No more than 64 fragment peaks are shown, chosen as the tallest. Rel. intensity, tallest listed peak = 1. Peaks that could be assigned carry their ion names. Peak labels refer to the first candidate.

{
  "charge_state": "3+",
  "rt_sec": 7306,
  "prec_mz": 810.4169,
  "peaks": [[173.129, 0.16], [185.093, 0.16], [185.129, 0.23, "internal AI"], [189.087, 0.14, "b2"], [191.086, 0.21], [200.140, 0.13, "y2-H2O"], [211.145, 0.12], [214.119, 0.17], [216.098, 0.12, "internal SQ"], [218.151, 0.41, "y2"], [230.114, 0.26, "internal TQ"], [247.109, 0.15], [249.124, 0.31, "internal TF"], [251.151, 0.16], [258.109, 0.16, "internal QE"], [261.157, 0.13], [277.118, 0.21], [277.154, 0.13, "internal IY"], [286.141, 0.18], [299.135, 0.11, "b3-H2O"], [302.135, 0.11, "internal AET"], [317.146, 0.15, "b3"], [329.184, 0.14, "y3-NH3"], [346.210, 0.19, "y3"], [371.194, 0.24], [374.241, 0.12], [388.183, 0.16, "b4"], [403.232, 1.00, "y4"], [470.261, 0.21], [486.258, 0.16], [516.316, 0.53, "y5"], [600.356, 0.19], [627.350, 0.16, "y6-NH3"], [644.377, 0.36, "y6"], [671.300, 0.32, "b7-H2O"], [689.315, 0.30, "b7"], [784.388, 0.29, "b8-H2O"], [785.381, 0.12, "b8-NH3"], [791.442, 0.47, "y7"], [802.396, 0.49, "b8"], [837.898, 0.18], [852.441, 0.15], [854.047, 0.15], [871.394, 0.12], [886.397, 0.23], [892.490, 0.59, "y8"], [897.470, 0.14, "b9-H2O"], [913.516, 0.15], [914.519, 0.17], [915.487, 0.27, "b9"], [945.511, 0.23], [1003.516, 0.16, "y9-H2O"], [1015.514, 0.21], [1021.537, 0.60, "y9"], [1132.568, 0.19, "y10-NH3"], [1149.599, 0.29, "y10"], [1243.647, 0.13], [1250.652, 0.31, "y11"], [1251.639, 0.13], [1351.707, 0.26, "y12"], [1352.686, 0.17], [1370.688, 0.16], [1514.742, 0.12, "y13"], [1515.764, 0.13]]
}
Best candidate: TSQAETAIIYTTQETFQIGQAK
Match confidence: 0.99
PTMs: none
Formula: C106H169N27O38
Matched intensity: 67%
Neutral mass: 2428.229 Da

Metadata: Sampled organism(s): Mus musculus. enzyme=trypsin. The measurements used Q Exactive Plus as the mass spectrometer and HCD for fragmentation.